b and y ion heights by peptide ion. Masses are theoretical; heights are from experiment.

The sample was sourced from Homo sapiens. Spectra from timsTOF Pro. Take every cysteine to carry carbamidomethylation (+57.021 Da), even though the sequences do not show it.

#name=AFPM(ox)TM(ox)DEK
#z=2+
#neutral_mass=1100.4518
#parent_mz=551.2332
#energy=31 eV
m/z:883.35, rel:73.29, annotation:y7
m/z:786.30, rel:63.38, annotation:y6
m/z:711.28, rel:47.53, annotation:b6
m/z:639.27, rel:42.58, annotation:y5
m/z:538.22, rel:45.56, annotation:y4
m/z:391.18, rel:68.31, annotation:y3
m/z:276.16, rel:100.00, annotation:y2
m/z:219.11, rel:26.73, annotation:b2

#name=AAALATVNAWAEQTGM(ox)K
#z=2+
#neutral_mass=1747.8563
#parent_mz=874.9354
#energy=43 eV
m/z:1422.67, rel:9.09, annotation:y13
m/z:1351.63, rel:9.09, annotation:y12
m/z:1297.65, rel:53.61, annotation:b13
m/z:1151.52, rel:49.10, annotation:y10
m/z:1037.47, rel:20.91, annotation:y9
m/z:969.52, rel:18.18, annotation:b10
m/z:966.43, rel:22.73, annotation:y8
m/z:783.44, rel:33.64, annotation:b9
m/z:780.36, rel:52.73, annotation:y7
m/z:709.32, rel:50.00, annotation:y6
m/z:598.36, rel:21.81, annotation:b7
m/z:580.28, rel:36.35, annotation:y5
m/z:499.29, rel:44.56, annotation:b6
m/z:452.22, rel:34.55, annotation:y4
m/z:398.24, rel:70.02, annotation:b5
m/z:351.17, rel:45.46, annotation:y3
m/z:327.20, rel:100.00, annotation:b4
m/z:214.12, rel:69.09, annotation:b3

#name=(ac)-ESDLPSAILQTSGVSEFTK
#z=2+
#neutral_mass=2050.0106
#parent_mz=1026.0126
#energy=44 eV
m/z:1564.82, rel:10.28, annotation:y15
m/z:1380.74, rel:39.26, annotation:y13
m/z:1309.70, rel:20.56, annotation:y12
m/z:1197.60, rel:22.42, annotation:b11
m/z:1196.62, rel:9.34, annotation:y11
m/z:1083.53, rel:45.80, annotation:y10
m/z:968.49, rel:22.42, annotation:b9
m/z:955.47, rel:75.68, annotation:y9
m/z:855.41, rel:79.44, annotation:b8
m/z:854.43, rel:44.85, annotation:y8
m/z:767.39, rel:30.83, annotation:y7
m/z:742.33, rel:100.00, annotation:b7
m/z:710.37, rel:11.21, annotation:y6
m/z:671.29, rel:23.36, annotation:b6
m/z:611.30, rel:68.21, annotation:y5
m/z:584.26, rel:42.99, annotation:b5
m/z:524.27, rel:22.42, annotation:y4
m/z:487.20, rel:82.23, annotation:b4
m/z:395.23, rel:22.42, annotation:y3
m/z:374.12, rel:76.61, annotation:b3
m/z:259.09, rel:88.77, annotation:b2
m/z:248.16, rel:56.05, annotation:y2

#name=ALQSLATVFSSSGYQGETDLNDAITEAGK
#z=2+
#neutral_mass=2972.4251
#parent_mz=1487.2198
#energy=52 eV
m/z:1561.73, rel:31.76, annotation:y15
m/z:1433.68, rel:22.35, annotation:y14
m/z:1247.61, rel:21.18, annotation:y12
m/z:1031.54, rel:13.53, annotation:y10
m/z:1018.56, rel:6.47, annotation:b10
m/z:931.52, rel:5.88, annotation:b9
m/z:918.45, rel:28.25, annotation:y9
m/z:804.41, rel:30.59, annotation:y8
m/z:784.46, rel:32.35, annotation:b8
m/z:689.38, rel:20.00, annotation:y7
m/z:685.39, rel:37.06, annotation:b7
m/z:618.35, rel:24.12, annotation:y6
m/z:584.34, rel:23.54, annotation:b6
m/z:513.30, rel:29.42, annotation:b5
m/z:505.26, rel:100.00, annotation:y5
m/z:404.21, rel:44.70, annotation:y4
m/z:275.17, rel:65.28, annotation:y3

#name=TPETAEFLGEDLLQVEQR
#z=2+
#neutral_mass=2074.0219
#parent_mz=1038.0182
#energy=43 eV
m/z:1303.61, rel:36.01, annotation:b12
m/z:1299.69, rel:52.00, annotation:y11
m/z:1186.61, rel:47.00, annotation:y10
m/z:1075.49, rel:49.00, annotation:b10
m/z:1000.54, rel:52.00, annotation:y8
m/z:889.43, rel:38.99, annotation:b8
m/z:885.52, rel:28.00, annotation:y7
m/z:776.35, rel:50.00, annotation:b7
m/z:772.43, rel:54.00, annotation:y6
m/z:659.35, rel:45.00, annotation:y5
m/z:629.28, rel:100.00, annotation:b6
m/z:531.29, rel:48.00, annotation:y4
m/z:500.24, rel:36.01, annotation:b5
m/z:432.22, rel:64.99, annotation:y3
m/z:429.20, rel:64.01, annotation:b4
m/z:328.15, rel:93.99, annotation:b3
m/z:303.18, rel:77.00, annotation:y2

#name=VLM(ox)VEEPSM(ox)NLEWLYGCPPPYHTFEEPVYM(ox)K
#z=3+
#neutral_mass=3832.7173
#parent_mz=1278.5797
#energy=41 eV
m/z:1623.72, rel:28.56, annotation:y26++
m/z:1296.59, rel:93.41, annotation:y10
m/z:1280.07, rel:31.86, annotation:y20++
m/z:1275.60, rel:91.21, annotation:b11
m/z:1162.51, rel:40.65, annotation:b10
m/z:1065.97, rel:23.07, annotation:y17++
m/z:1048.47, rel:38.45, annotation:b9
m/z:875.91, rel:60.45, annotation:y14++
m/z:782.38, rel:58.25, annotation:y6
m/z:717.35, rel:57.13, annotation:b6
m/z:653.33, rel:58.25, annotation:y5
m/z:588.31, rel:43.95, annotation:b5
m/z:459.26, rel:71.44, annotation:b4
m/z:457.21, rel:78.03, annotation:y3
m/z:360.20, rel:100.00, annotation:b3

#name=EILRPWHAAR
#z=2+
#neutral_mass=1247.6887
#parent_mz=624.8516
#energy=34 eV
m/z:1074.58, rel:30.71, annotation:b9
m/z:932.51, rel:33.74, annotation:b7
m/z:893.49, rel:12.65, annotation:y7
m/z:795.45, rel:22.29, annotation:b6
m/z:737.38, rel:100.00, annotation:y6
m/z:640.33, rel:18.07, annotation:y5
m/z:609.37, rel:42.77, annotation:b5
m/z:512.32, rel:47.00, annotation:b4
m/z:454.25, rel:36.13, annotation:y4
m/z:356.22, rel:43.38, annotation:b3
m/z:243.13, rel:30.71, annotation:b2

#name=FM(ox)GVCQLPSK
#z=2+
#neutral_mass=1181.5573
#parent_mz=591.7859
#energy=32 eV
m/z:888.46, rel:57.28, annotation:y8
m/z:852.37, rel:47.58, annotation:b7
m/z:739.29, rel:66.02, annotation:b6
m/z:732.37, rel:66.02, annotation:y6
m/z:572.34, rel:65.04, annotation:y5
m/z:451.20, rel:54.35, annotation:b4
m/z:352.13, rel:98.05, annotation:b3
m/z:331.20, rel:21.36, annotation:y3
m/z:234.14, rel:100.00, annotation:y2

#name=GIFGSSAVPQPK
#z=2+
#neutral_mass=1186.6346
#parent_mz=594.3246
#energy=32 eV
m/z:1017.54, rel:63.53, annotation:y10
m/z:944.48, rel:71.78, annotation:b10
m/z:870.47, rel:49.41, annotation:y9
m/z:813.45, rel:12.94, annotation:y8
m/z:726.41, rel:100.00, annotation:y7
m/z:639.38, rel:25.88, annotation:y6
m/z:620.30, rel:31.76, annotation:b7
m/z:568.35, rel:81.15, annotation:y5
m/z:469.28, rel:78.81, annotation:y4
m/z:318.18, rel:85.89, annotation:b3
m/z:244.17, rel:72.95, annotation:y2

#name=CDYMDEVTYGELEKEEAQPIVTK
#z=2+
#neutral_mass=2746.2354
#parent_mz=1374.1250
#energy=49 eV
m/z:1142.64, rel:30.59, annotation:y10
m/z:756.46, rel:58.84, annotation:y7
m/z:685.42, rel:61.18, annotation:y6
m/z:557.37, rel:83.54, annotation:y5
m/z:439.13, rel:34.11, annotation:b3
m/z:347.23, rel:100.00, annotation:y3

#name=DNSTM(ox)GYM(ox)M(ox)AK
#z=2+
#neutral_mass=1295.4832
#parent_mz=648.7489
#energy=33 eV
m/z:1067.42, rel:36.04, annotation:y9
m/z:980.39, rel:53.42, annotation:y8
m/z:879.34, rel:83.84, annotation:y7
m/z:785.28, rel:32.30, annotation:b7
m/z:732.31, rel:100.00, annotation:y6
m/z:675.28, rel:48.44, annotation:y5
m/z:622.21, rel:32.30, annotation:b6
m/z:512.22, rel:80.76, annotation:y4
m/z:418.16, rel:15.53, annotation:b4
m/z:365.19, rel:46.58, annotation:y3
m/z:317.11, rel:34.79, annotation:b3
m/z:230.08, rel:53.42, annotation:b2
m/z:218.15, rel:28.56, annotation:y2

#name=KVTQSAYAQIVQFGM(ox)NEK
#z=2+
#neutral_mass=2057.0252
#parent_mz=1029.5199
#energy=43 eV
m/z:1280.63, rel:27.71, annotation:y11
m/z:1209.59, rel:30.13, annotation:y10
m/z:1189.66, rel:13.26, annotation:b11
m/z:1090.59, rel:27.71, annotation:b10
m/z:977.51, rel:75.93, annotation:b9
m/z:968.45, rel:100.00, annotation:y8
m/z:869.38, rel:61.43, annotation:y7
m/z:849.45, rel:50.59, annotation:b8
m/z:778.41, rel:67.48, annotation:b7
m/z:741.32, rel:53.03, annotation:y6
m/z:615.35, rel:77.10, annotation:b6
m/z:594.26, rel:59.03, annotation:y5
m/z:544.31, rel:26.51, annotation:b5
m/z:537.23, rel:68.65, annotation:y4
m/z:390.20, rel:13.26, annotation:y3
m/z:329.22, rel:44.58, annotation:b3

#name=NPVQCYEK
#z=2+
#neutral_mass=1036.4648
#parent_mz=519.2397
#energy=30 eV
m/z:923.43, rel:75.20, annotation:y7
m/z:826.38, rel:65.82, annotation:y6
m/z:727.31, rel:30.76, annotation:y5
m/z:599.26, rel:62.40, annotation:b5
m/z:599.25, rel:100.00, annotation:y4
m/z:439.23, rel:46.14, annotation:b4
m/z:439.22, rel:97.41, annotation:y3
m/z:311.17, rel:35.89, annotation:b3
m/z:276.16, rel:60.69, annotation:y2

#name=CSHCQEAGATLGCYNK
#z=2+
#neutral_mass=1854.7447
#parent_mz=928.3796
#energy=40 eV
m/z:1471.63, rel:34.64, annotation:y13
m/z:1432.54, rel:28.71, annotation:b13
m/z:1311.60, rel:21.78, annotation:y12
m/z:1215.49, rel:48.51, annotation:b11
m/z:1183.54, rel:44.56, annotation:y11
m/z:1102.40, rel:19.80, annotation:b10
m/z:1054.50, rel:11.88, annotation:y10
m/z:1001.36, rel:42.58, annotation:b9
m/z:983.46, rel:43.55, annotation:y9
m/z:930.32, rel:46.53, annotation:b8
m/z:926.44, rel:38.62, annotation:y8
m/z:873.30, rel:73.29, annotation:b7
m/z:855.40, rel:43.55, annotation:y7
m/z:802.26, rel:31.69, annotation:b6
m/z:754.36, rel:92.09, annotation:y6
m/z:673.22, rel:73.29, annotation:b5
m/z:641.27, rel:51.46, annotation:y5
m/z:584.25, rel:40.60, annotation:y4
m/z:545.16, rel:53.47, annotation:b4
m/z:424.22, rel:42.58, annotation:y3
m/z:385.13, rel:100.00, annotation:b3